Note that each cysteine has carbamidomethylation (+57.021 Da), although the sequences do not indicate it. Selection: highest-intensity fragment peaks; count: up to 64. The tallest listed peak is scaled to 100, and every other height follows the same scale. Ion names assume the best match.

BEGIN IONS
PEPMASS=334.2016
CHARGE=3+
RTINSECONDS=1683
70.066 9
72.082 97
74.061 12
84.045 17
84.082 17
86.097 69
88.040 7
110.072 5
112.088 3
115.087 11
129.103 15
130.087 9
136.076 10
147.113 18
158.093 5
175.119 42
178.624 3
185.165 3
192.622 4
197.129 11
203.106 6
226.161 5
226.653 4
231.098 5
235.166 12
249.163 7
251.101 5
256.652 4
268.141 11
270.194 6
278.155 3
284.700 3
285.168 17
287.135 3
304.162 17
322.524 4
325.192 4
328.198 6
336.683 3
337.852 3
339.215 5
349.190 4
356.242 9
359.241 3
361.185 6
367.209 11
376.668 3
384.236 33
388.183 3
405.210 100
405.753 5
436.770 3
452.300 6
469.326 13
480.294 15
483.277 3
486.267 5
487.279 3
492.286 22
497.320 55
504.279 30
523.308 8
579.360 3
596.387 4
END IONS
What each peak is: imm. V (72.082), imm. T (74.061), imm. E-H2O (84.045), imm. L/I (86.097), imm. R-NH3 (112.088), y1-NH3 (158.093), y1 (175.119), b3++ (192.622), y3++ (203.106), int(TE) (231.098), b4++ (249.163), b2-NH3 (268.141), b2 (285.168), y2-NH3 (287.135), y2 (304.162), prec-H2O+++ (328.198), a3 (356.242), b3-NH3 (367.209), b3 (384.236), y3-NH3 (388.183), y3 (405.210), y7++ (436.770), a4 (469.326), b4-NH3 (480.294), y4-H2O (486.267), b4 (497.320), y4 (504.279), b5-NH3 (579.360), b5 (596.387)
Candidates:
  QRVLVTER [99%]
Mods: none
Theoretical neutral mass: 999.5825 Da
Intensity explained: 71%
Bond coverage: 7 of 7
Protein match: Haptoglobin (Hp, Q61646)
Residues: 195-202
Organism: Mus musculus
Precursor neutral mass: 999.583 Da
Order not shown by the fragments: none

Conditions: The sample was sourced from Mus musculus. Sample details: material: primary hepatocytes; genotype: liver-specific Cluh knockout. Enzyme used for proteolysis: trypsin. Instrument and fragmentation method: Q Exactive, HCD.